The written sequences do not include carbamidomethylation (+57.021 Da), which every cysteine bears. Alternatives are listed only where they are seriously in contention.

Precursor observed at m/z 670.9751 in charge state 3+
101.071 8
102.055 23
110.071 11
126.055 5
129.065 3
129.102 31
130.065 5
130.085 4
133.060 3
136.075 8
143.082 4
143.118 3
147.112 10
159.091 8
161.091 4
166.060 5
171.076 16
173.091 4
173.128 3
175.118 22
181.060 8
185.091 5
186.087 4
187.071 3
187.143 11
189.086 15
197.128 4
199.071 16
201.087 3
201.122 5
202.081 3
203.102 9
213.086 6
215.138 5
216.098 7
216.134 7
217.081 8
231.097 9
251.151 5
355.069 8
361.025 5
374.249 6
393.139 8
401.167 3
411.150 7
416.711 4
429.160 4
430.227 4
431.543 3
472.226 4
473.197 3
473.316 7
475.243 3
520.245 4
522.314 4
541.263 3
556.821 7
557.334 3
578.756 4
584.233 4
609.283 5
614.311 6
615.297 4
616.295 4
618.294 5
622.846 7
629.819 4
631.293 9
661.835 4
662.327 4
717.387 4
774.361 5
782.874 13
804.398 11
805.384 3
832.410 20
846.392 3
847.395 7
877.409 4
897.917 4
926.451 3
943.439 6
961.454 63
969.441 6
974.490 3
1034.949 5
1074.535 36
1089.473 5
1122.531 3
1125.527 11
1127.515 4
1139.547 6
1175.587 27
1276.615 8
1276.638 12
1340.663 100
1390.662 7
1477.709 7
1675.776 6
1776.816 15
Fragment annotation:
| m/z | ion |
|---|---|
| 102.055 | a1 |
| 175.118 | y1 |
| 189.086 | a2 |
| 199.071 | b2-H2O |
| 217.081 | b2 |
| 374.249 | y3 |
| 416.711 | y7²⁺ |
| 429.160 | b4-H2O |
| 430.227 | int. NTTI |
| 472.226 | y8-H2O²⁺ |
| 473.316 | y4 |
| 629.819 | y11-H2O²⁺ |
| 717.387 | y6 |
| 774.361 | y14-NH3²⁺ |
| 782.874 | y14²⁺ |
| 832.410 | y7 |
| 847.395 | y15²⁺ |
| 897.917 | y16²⁺ |
| 943.439 | y8-H2O |
| 961.454 | y8 |
| 1074.535 | y9 |
| 1175.587 | y10 |
| 1276.638 | y11 |
| 1477.709 | y13 |
| 1675.776 | y15-H2O |
| 1776.816 | y16-H2O |
First choice: ESTESSNTTIEDEDVKAR, 99%
Precursor error: +0.5 ppm | Explained intensity: 39% | Cleavages seen: 13 of 17 | Source protein: Calcium/calmodulin-dependent protein kinase type II subunit delta (CAMK2D, Q13557) | Protein's organism: Homo sapiens | Stretches of unproven order: E1-S2, S6-N7, E13-D14, K16-A17

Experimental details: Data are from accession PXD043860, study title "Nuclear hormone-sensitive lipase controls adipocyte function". Origin (species): Homo sapiens. Digested with trypsin. Instrument of acquisition: Q Exactive. Fragment peaks have been charge-reduced to 1+ wherever their charge could be determined.